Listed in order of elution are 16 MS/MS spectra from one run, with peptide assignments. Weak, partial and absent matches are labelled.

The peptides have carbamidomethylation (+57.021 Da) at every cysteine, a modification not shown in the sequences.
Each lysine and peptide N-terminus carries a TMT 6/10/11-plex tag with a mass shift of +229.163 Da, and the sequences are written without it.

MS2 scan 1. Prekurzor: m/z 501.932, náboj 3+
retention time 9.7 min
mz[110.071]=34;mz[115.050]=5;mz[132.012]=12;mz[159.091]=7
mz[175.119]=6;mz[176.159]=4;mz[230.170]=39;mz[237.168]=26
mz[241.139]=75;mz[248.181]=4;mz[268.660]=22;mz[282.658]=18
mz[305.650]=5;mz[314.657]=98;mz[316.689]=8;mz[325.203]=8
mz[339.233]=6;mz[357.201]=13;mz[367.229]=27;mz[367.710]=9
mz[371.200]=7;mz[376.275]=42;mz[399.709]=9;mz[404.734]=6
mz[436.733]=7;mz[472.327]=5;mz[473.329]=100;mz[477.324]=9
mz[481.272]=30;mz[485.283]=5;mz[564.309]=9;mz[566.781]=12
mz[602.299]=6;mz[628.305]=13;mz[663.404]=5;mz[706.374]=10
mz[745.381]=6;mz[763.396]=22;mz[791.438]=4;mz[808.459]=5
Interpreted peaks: no assignments
Peptide call: no confident match
Measured neutral mass: 1502.774 Da

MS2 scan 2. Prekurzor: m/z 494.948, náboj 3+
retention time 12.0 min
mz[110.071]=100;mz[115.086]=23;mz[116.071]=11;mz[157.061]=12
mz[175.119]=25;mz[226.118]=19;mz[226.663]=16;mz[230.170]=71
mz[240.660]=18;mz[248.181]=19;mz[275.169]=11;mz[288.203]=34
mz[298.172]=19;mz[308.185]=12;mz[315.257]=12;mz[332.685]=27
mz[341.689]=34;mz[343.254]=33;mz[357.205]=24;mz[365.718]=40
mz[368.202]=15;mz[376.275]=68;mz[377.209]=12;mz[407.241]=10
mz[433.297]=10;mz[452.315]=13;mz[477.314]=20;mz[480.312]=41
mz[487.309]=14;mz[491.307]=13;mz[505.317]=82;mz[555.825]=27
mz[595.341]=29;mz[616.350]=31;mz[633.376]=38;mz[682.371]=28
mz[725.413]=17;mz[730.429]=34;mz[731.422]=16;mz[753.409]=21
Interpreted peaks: Imm-H = 110.07, y_2 = 505.32, intact tag = 230.17, y_1 = 376.28, b_2 = 480.31, y_4(2+) = 365.72, y_3 = 633.38, y_4 = 730.43, b_4(2+) = 341.69, b_1 = 343.25, y_3-17 = 616.35, b_3 = 595.34, b_4 = 682.37, b_4-18(2+) = 332.69, y_4-17(2+) = 357.21, b_5 = 753.41, b_3(2+) = 298.17, internal PQ = 226.12, b_2(2+) = 240.66, a_5 = 725.41, b_5-18(2+) = 368.20, y_2-18 = 487.31, a_2 = 452.32, b_5(2+) = 377.21, y_3-18(2+) = 308.19, a_1 = 315.26
Peptide call: LHN[Deamidated]SAPQEK (secure, 99%)
Matched intensity: 77% | Measured neutral mass: 1481.822 Da

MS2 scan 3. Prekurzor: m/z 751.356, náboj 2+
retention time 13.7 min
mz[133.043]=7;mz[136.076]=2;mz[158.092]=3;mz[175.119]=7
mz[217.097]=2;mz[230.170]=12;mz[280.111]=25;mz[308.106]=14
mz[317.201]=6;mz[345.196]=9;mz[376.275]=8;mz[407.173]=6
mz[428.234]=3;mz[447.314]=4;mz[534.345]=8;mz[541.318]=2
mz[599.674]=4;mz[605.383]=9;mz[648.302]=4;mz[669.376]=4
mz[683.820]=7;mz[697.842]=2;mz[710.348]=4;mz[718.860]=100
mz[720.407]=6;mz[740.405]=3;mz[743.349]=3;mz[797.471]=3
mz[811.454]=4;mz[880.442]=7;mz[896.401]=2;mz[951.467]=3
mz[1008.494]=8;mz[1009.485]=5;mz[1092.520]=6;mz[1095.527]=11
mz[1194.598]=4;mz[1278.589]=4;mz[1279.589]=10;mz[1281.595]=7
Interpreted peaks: precursor-64(2+) = 718.86, intact tag = 230.17, b_1 = 345.20, y_1 = 175.12, Imm-C(cam) = 133.04, y_9-64 = 1092.52, a_1 = 317.20, y_8 = 1009.49, b_4-64 = 669.38, b_6-64 = 811.45, y_1-17 = 158.09, b_2-64 = 428.23, Imm-Y = 136.08, y_7 = 896.40, b_3-64 = 541.32
Peptide call: DM[Oxidation]LQAACQYR at M+1 (uncertain, 50%)
Measured neutral mass: 1500.697 Da (M+1 peak)

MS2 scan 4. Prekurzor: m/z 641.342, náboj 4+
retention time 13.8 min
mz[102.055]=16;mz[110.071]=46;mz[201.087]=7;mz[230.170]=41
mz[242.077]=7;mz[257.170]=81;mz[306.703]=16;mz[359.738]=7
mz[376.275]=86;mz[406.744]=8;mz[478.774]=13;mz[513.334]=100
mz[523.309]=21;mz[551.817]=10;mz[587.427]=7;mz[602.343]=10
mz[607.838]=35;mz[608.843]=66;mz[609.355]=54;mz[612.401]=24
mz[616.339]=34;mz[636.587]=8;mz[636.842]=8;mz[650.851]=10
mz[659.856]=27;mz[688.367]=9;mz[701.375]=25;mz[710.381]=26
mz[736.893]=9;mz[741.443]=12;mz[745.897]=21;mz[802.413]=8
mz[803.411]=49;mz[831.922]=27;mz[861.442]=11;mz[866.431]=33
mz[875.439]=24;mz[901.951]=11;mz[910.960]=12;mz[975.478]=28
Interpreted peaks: y_2 = 513.33, y_1 = 376.28, y_2(2+) = 257.17, b_11(2+) = 803.41, Imm-H = 110.07, intact tag = 230.17, b_7(2+) = 616.34, b_13-18(2+) = 866.43, b_15(2+) = 975.48, b_12(2+) = 831.92, b_8(2+) = 659.86, b_9(2+) = 710.38, b_9-18(2+) = 701.38, b_13(2+) = 875.44, y_3 = 612.40, b_10(2+) = 745.90, b_5(2+) = 523.31, y_3(2+) = 306.70, Imm-E = 102.06, y_7(2+) = 478.77, b_14(2+) = 910.96, y_4 = 741.44, b_14-18(2+) = 901.95, b_8-18(2+) = 650.85, b_6(2+) = 551.82, b_10-18(2+) = 736.89, precursor-18(4+) iso1 = 636.84, precursor-18(4+) = 636.59, y_5(2+) = 406.74, b_1 = 587.43, internal AE = 201.09, b_2(2+) = 359.74
Peptide call: KMPTEGESTADGSAEVHK at M+1 (secure, 99%)
Matched intensity: 81% | Protein match: Treacle ribosome biosis factor 1 (TCOF1, A0A8V0YL15) | Measured neutral mass: 2561.339 Da (M+1 peak)

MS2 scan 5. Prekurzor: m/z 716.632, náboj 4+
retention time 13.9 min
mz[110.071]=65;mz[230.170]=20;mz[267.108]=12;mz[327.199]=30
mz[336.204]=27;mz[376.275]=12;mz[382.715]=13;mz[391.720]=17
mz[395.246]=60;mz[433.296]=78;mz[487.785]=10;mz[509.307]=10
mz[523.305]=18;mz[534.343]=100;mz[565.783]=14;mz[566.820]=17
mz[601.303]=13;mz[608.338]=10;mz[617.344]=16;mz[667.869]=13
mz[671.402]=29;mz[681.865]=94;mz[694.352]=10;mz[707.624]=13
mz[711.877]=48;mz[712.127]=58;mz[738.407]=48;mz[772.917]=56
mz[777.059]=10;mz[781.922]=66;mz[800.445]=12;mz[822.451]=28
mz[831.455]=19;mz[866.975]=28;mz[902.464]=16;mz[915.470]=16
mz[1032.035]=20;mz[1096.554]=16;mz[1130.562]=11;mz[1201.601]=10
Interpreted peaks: y_3 = 534.34, b_9(2+) = 681.87, y_2 = 433.30, b_11(2+) = 781.92, Imm-H = 110.07, b_3(2+) = 395.25, precursor-17(4+) = 712.13, b_11-18(2+) = 772.92, b_10(2+) = 738.41, precursor-18(4+) = 711.88, y_4-18(2+) = 327.20, y_4 = 671.40, b_13(2+) = 866.98, b_12-18(2+) = 822.45, y_4(2+) = 336.20, intact tag = 230.17, b_16(2+) = 1032.04, b_12(2+) = 831.46, b_6(2+) = 523.31, b_7(2+) = 566.82, y_5-18(2+) = 391.72, y_6 = 915.47, b_8(2+) = 617.34, b_17(2+) = 1096.55, y_8(2+) = 565.78, y_9(2+) = 601.30, internal EH = 267.11, y_1 = 376.28, y_5 = 800.45, y_8 = 1130.56, b_5(2+) = 487.79, b_8-18(2+) = 608.34, b_18(3+) = 777.06, y_9 = 1201.60, y_11(2+) = 694.35
Peptide call: SKDQGASTEISVASQDEHTGK at M+1 (secure, 99%)
Matched intensity: 94% | Protein match: Family with sequence similarity 129 member A (FAM129A, A0A8V0YCB0) | Measured neutral mass: 2862.499 Da (M+1 peak)

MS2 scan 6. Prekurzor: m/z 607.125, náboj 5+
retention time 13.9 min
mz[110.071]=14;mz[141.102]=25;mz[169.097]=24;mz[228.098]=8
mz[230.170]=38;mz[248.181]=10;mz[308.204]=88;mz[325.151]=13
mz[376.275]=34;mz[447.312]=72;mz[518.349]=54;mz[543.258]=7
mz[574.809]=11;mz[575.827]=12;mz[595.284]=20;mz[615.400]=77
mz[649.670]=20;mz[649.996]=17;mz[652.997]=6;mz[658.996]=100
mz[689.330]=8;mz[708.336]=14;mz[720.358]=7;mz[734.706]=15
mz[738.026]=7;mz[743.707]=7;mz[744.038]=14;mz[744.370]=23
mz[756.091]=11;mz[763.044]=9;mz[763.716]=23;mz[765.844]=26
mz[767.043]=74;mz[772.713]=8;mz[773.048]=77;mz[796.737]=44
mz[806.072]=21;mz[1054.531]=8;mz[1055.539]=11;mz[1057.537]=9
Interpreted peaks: b_14(3+) = 659.00, y_4(2+) = 308.20, b_18(3+) = 773.05, y_4 = 615.40, y_2 = 447.31, y_3 = 518.35, intact tag = 230.17, y_1 = 376.28, b_12(2+) = 765.84, internal PA-28 = 141.10, internal PA = 169.10, b_17(3+) iso1 = 744.37, b_19(3+) = 806.07, b_9(2+) = 595.28, b_17(3+) = 744.04, b_11(2+) = 708.34, b_4 = 689.33, b_16(3+) = 720.36
Peptide call: SQEDRGETGPEDSKPSASVPAAK at M+1 (secure, 99%)
Matched intensity: 68% | Protein match: LPS responsive beige-like anchor protein (LRBA, A0A8V0XM98) | Measured neutral mass: 3030.589 Da (M+1 peak)

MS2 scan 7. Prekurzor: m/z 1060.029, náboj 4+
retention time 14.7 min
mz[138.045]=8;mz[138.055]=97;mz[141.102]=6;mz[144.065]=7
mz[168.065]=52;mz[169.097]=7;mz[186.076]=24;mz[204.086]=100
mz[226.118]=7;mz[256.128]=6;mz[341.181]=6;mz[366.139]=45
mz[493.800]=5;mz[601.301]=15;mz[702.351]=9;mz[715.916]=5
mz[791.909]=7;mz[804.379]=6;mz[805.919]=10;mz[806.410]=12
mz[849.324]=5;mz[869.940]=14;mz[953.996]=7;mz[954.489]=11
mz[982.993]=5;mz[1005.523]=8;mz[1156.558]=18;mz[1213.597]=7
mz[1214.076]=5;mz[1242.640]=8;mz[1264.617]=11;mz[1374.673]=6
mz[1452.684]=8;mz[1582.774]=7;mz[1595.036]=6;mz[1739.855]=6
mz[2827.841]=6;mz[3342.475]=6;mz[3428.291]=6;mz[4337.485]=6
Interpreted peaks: y_11 = 1156.56, y_6 = 601.30, b_13(2+) = 869.94, b_9-18 = 1264.62, b_12(2+) = 805.92, y_7 = 702.35, y_14 = 1452.68, b_20(2+) = 1213.60, b_15(2+) = 954.00, b_5 = 804.38
Peptide call: TQSEEPRPQSLQQPATSTTETPASPAQPTQQTPNTGGR at M+3 (uncertain, 60%)
Measured neutral mass: 4236.087 Da (M+3 peak)

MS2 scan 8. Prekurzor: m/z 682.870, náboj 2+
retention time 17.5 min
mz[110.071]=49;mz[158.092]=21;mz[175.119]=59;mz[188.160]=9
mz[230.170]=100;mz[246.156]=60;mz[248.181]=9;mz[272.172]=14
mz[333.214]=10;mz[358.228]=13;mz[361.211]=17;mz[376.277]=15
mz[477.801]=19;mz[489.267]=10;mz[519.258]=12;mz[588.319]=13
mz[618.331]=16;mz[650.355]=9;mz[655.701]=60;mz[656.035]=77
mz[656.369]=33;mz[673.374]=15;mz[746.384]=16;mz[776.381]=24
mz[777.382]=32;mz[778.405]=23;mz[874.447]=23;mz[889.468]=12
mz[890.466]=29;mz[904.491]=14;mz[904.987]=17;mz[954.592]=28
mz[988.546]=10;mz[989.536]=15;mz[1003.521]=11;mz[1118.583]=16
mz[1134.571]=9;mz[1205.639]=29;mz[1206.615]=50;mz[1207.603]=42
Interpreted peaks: intact tag = 230.17, y_2 = 246.16, y_1 = 175.12, b_5 iso1 = 777.38, b_6 iso1 = 890.47, b_5 = 776.38, y_1-17 = 158.09, b_1 = 361.21, b_6 = 889.47, b_7 = 988.55, a_1 = 333.21, b_2 = 489.27
Peptide call: MQSAELVEAR at M+2 (secure, 99%)
Matched intensity: 37% | Protein match: Laminin subunit alpha-4 (LAMA4, A0A8V0YML3) | Measured neutral mass: 1363.725 Da (M+2 peak)

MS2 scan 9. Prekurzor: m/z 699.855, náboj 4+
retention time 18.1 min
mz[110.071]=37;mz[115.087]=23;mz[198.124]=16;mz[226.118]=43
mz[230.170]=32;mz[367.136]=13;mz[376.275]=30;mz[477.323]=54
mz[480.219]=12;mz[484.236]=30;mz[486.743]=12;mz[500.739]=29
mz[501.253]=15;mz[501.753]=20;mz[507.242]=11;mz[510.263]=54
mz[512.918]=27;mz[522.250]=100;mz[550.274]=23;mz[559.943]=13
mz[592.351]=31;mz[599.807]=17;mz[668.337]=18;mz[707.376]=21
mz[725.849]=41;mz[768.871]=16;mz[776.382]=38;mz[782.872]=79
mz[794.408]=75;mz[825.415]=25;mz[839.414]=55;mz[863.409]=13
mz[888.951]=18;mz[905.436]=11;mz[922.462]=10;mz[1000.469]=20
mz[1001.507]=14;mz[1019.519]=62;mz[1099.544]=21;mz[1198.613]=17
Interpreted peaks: b_12(3+) = 522.25, b_12(2+) = 782.87, y_5 = 794.41, y_7 = 1019.52, b_13(2+) = 839.41, y_7(2+) = 510.26, y_2 = 477.32, internal PQ = 226.12, b_11(2+) = 725.85, b_5 = 776.38, Imm-H = 110.07, intact tag = 230.17, y_3 = 592.35, y_1 = 376.28, b_11(3+) = 484.24, b_7(2+) = 500.74, b_8(2+) = 550.27, b_8 = 1099.54, y_4 = 707.38, b_7 = 1000.47, y_7-17(2+) = 501.75, b_10(2+) = 668.34, b_14(2+) = 888.95, b_9 = 1198.61, b_9(2+) = 599.81, internal PQ-28 = 198.12, y_7-18(2+) = 501.25, b_16(2+) = 1001.51, b_13(3+) = 559.94, b_6 = 863.41, internal HDN = 367.14, internal HDNL = 480.22, y_6-17 = 905.44, y_6 = 922.46
Peptide call: NSVMDSHVVHDNLVPQSDDTK at M+1 (secure, 99%)
Matched intensity: 90% | Protein match: Alpha-2-macroglobulin-like protein 1 (A2ML2, A0A8V0ZS34) | Measured neutral mass: 2795.391 Da (M+1 peak)

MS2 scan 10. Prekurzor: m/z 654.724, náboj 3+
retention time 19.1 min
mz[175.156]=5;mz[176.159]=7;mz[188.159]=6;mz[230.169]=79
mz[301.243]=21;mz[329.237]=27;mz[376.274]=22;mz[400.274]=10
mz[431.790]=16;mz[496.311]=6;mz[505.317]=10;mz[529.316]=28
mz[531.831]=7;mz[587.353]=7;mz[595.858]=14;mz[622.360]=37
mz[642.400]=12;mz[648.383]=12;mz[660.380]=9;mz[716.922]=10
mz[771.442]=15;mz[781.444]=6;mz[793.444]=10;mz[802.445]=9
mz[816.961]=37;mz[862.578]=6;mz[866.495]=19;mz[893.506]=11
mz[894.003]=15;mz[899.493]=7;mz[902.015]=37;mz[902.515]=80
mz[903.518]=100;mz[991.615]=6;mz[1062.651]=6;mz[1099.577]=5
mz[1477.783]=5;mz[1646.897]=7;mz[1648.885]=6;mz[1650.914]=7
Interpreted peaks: intact tag = 230.17, y_10(2+) = 816.96, b_3 = 529.32, b_1 = 329.24, y_1 = 376.27, a_1 = 301.24, y_3(2+) = 431.79, b_5 = 771.44, y_6(2+) = 595.86, b_4 = 642.40, precursor-18(3+) = 648.38, y_8(2+) = 716.92, y_2 = 505.32, b_2 = 400.27, b_10(2+) = 793.44, y_7(2+) = 660.38, y_5(2+) = 531.83, b_6 = 899.49, y_9(2+) = 781.44, y_5 = 1062.65, y_3 = 862.58, y_4 = 991.62, y_4(2+) = 496.31, b_8 = 1099.58
Peptide call: VAEIEQAEKEK at M+1 (secure, 99%)
Matched intensity: 52% | Protein match: T-complex protein 1 subunit beta (CCT2, A0A8V0YCP2) | Measured neutral mass: 1961.150 Da (M+1 peak)

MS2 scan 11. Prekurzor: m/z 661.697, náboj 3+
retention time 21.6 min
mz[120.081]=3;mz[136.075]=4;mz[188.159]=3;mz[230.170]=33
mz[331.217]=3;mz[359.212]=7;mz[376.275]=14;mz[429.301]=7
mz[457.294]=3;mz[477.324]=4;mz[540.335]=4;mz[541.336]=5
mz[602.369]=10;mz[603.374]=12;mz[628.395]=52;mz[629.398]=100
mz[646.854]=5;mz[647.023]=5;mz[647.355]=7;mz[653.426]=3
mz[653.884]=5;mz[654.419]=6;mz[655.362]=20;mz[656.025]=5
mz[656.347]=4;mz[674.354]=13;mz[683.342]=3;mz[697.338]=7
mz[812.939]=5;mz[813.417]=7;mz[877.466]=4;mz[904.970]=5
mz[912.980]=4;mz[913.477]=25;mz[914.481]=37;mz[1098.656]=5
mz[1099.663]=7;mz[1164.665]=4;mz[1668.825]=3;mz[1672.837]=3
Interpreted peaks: intact tag = 230.17, y_9(2+) = 655.36, y_1 = 376.28, b_4 = 674.35, y_9-17(2+) iso1 = 647.36, b_1 = 359.21, y_12(2+) = 812.94, precursor-17(3+) = 656.03, y_9-17(2+) = 646.85, b_4-18 = 656.35, y_2 = 477.32, a_1 = 331.22
Peptide call: ETVDQLQQAEITK with a sodium ion in place of a proton (+21.982 Da); the site is not settled (uncertain, 40%)
Measured neutral mass: 1982.069 Da

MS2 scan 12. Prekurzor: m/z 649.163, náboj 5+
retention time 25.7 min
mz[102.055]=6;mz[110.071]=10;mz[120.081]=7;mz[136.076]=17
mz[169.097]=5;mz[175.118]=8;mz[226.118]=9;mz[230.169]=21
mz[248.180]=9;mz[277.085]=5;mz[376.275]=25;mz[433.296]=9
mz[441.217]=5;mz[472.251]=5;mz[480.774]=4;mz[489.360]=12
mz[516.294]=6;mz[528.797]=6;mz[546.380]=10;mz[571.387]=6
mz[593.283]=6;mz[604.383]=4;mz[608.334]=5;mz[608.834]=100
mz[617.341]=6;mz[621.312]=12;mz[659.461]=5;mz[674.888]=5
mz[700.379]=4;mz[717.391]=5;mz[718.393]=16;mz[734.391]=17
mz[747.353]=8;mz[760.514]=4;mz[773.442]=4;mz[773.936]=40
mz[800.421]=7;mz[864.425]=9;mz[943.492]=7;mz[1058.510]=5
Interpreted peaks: y_9(2+) = 773.94, y_1 = 376.28, intact tag = 230.17, b_5 = 718.39, y_2 = 489.36, b_7 = 943.49, y_9(3+) = 516.29, b_4 = 617.34, Imm-E = 102.06, internal TKEE = 717.39, y_7(2+) = 674.89, b_5-18 = 700.38, y_3 = 604.38
Peptide call: NVSSTPQIVEEPALPTKEEEDIK at M+1 (probable, 90%)
Matched intensity: 35% | Protein match: AT-hook containing transcription factor 1 (AHCTF1, A0A8V0Y5R2) | Measured neutral mass: 3240.779 Da (M+1 peak)

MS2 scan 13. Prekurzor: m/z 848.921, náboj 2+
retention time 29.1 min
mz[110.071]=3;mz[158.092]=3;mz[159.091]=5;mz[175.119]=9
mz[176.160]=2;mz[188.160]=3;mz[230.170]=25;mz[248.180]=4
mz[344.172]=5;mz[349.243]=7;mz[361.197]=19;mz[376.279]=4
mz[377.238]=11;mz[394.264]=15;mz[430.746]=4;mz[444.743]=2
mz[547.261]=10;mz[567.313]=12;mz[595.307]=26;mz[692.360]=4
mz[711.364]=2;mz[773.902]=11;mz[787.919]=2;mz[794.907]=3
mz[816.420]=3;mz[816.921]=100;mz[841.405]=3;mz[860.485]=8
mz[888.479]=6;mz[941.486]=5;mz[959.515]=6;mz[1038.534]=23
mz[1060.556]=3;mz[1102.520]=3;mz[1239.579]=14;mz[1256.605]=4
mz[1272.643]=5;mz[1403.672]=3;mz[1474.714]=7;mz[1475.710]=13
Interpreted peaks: precursor-64(2+) = 816.92, b_2 = 595.31, intact tag = 230.17, y_9-64 = 1038.53, y_2 = 361.20, a_2 = 567.31, b_1 = 377.24, y_1 = 175.12, a_5 = 860.49, a_1 = 349.24, b_6 = 959.52, b_5 = 888.48, b_9-64 = 1272.64, Imm-W = 159.09, y_8-64 = 941.49, y_2-17 = 344.17, y_10-64 = 1256.61, b_3 = 692.36, y_1-17 = 158.09, b_7 = 1060.56
Peptide call: FW[Dioxidation]PPVATM[Oxidation]EWR (probable, 90%)
Matched intensity: 72% | Measured neutral mass: 1695.827 Da

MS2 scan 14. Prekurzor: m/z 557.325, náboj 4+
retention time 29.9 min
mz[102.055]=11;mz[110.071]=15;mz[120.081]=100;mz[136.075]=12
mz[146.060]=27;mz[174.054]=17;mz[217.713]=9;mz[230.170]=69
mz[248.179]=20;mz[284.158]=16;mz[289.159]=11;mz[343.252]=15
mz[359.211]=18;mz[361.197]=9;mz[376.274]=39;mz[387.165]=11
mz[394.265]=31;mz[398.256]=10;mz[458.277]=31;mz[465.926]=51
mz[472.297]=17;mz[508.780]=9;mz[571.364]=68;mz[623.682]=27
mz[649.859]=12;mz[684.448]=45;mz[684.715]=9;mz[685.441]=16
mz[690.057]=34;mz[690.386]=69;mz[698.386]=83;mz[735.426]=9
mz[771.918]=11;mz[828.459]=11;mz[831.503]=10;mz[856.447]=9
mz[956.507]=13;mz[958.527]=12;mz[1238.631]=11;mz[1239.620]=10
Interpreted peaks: Imm-F = 120.08, y_8(2+) = 698.39, intact tag = 230.17, b_3 = 571.36, y_8(3+) = 465.93, b_4 = 684.45, y_1 = 376.27, b_2 = 458.28, b_1 = 359.21, y_7(2+) = 649.86, y_9(2+) = 771.92, y_10(2+) = 828.46, Imm-E = 102.06
Peptide call: EVLLFPAMKPEDK and a sodium ion in place of a proton (+21.982 Da), position not fixed by the fragments (probable, 90%)
Measured neutral mass: 2225.271 Da

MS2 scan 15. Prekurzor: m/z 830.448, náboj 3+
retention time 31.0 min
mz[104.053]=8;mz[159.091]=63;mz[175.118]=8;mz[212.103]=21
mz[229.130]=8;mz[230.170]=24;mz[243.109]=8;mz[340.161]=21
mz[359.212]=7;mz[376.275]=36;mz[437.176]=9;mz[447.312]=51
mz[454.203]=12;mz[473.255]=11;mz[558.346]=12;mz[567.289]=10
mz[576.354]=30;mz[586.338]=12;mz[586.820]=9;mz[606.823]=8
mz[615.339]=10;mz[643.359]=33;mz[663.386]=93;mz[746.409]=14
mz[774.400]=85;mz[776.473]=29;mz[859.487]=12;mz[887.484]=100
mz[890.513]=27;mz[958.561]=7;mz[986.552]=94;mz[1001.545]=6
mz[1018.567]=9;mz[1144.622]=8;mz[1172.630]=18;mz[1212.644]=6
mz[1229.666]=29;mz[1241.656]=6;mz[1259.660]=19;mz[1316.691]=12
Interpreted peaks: b_6 = 887.48, b_7 = 986.55, y_4 = 663.39, b_5 = 774.40, Imm-W = 159.09, y_2 = 447.31, y_1 = 376.28, b_4 = 643.36, y_3 = 576.35, y_9 = 1229.67, y_5 = 776.47, y_6 = 890.51, intact tag = 230.17, internal PNQ = 340.16, internal PN = 212.10, b_9 = 1259.66, b_8 = 1172.63, a_5 = 746.41, y_10 = 1316.69, internal PNQN = 454.20, b_3 = 586.34, a_6 = 859.49, a_3 = 558.35, b_2 = 473.26, y_9(2+) = 615.34, internal PNQNL = 567.29, y_7 = 1018.57, y_9-17(2+) = 606.82, Imm-M = 104.05, internal NQ = 243.11, a_7 = 958.56, b_1 = 359.21, y_7-17 = 1001.55, b_9-18 = 1241.66, y_9-17 = 1212.64
Peptide call: ENLGMLVWSPNQNLSEAK at M+1 (secure, 99%)
Matched intensity: 96% | Protein match: REST corepressor 1 (RCOR1, A0A8V0YYD9) | Measured neutral mass: 2488.322 Da (M+1 peak)

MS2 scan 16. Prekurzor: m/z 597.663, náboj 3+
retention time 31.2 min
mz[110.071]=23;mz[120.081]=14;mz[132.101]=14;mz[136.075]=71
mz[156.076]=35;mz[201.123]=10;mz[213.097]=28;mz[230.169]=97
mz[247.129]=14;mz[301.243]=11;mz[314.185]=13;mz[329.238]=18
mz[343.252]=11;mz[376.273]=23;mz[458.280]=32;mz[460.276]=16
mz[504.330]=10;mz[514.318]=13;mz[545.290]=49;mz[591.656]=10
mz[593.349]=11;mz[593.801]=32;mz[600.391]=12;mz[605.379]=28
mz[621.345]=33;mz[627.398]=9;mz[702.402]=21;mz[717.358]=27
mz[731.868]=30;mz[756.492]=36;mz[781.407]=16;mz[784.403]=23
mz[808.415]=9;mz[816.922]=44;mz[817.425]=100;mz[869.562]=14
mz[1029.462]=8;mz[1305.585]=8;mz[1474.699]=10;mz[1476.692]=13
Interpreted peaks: intact tag = 230.17, y_7(2+) = 545.29, y_10(2+) = 731.87, y_3 = 605.38, y_1 = 376.27, b_4 = 702.40, b_1 = 329.24, b_2 = 460.28, Imm-F = 120.08, a_1 = 301.24, precursor-18(3+) = 591.66, y_2 = 504.33
Peptide call: VMLESFIDTQK plus a sodium ion in place of a proton (+21.982 Da), site not determined (probable, 90%)
Measured neutral mass: 1789.967 Da

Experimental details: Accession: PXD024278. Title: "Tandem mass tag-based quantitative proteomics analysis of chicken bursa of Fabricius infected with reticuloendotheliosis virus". Organism(s): Gallus gallus. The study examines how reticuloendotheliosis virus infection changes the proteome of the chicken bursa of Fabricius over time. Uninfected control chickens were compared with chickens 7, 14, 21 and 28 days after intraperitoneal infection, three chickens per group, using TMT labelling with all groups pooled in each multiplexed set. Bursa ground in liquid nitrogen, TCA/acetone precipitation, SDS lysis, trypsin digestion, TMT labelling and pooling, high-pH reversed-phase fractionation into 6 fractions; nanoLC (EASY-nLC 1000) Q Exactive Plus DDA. Sample details: strain: specific-pathogen-free chicken; material: bursa of Fabricius; fraction: 5. Digestion: trypsin. Setup: Q Exactive Plus, HCD.